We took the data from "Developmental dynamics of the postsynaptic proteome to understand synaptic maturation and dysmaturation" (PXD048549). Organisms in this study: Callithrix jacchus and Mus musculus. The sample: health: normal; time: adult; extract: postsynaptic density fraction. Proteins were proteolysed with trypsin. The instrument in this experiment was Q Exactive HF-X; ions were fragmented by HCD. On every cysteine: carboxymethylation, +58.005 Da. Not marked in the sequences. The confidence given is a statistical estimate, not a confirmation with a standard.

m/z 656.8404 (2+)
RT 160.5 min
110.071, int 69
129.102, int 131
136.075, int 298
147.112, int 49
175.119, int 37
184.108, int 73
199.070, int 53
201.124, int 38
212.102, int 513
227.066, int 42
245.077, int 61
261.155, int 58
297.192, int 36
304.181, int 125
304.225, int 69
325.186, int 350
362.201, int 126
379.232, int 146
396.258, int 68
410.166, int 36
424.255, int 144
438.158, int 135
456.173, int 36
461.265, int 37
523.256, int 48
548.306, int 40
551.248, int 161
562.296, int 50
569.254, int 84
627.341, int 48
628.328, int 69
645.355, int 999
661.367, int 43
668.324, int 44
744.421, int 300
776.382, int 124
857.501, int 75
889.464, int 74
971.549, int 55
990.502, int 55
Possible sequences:
* EDPNLVPSVTNK	98%
Modified residues: none | Molecular formula: C56H93N15O21 | Precursor error: -0.6 ppm | Share of listed intensity explained: 73% | Bonds covered: 10 of 11 | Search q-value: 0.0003 | Protein: Cytochrome c oxidase subunit 5B, mitochondrial (COX5B, F7IRX3) | Location: 128-139 | Species: Callithrix jacchus | Stretches of unproven order: E1-D2
Annotated peaks:
110.071, int 69 ?
129.102, int 131 y1-18
136.075, int 298 ?
147.112, int 49 y1
175.119, int 37 ?
184.108, int 73 int PN-28
199.070, int 53 ?
201.124, int 38 int VT
212.102, int 513 int PN
227.066, int 42 b2-18
245.077, int 61 b2
261.155, int 58 y2
297.192, int 36 ?
304.181, int 125 ?
304.225, int 69 ?
325.186, int 350 int PNL
362.201, int 126 y3
379.232, int 146 ?
396.258, int 68 ?
410.166, int 36 ?
424.255, int 144 int PNLV
438.158, int 135 b4-18
456.173, int 36 b4
461.265, int 37 y4
523.256, int 48 ?
548.306, int 40 y5
551.248, int 161 b5-18
562.296, int 50 ?
569.254, int 84 b5
627.341, int 48 y6-18
628.328, int 69 y6-17
645.355, int 999 y6
661.367, int 43 ?
668.324, int 44 b6
744.421, int 300 y7
776.382, int 124 ?
857.501, int 75 y8
889.464, int 74 ?
971.549, int 55 y9
990.502, int 55 ?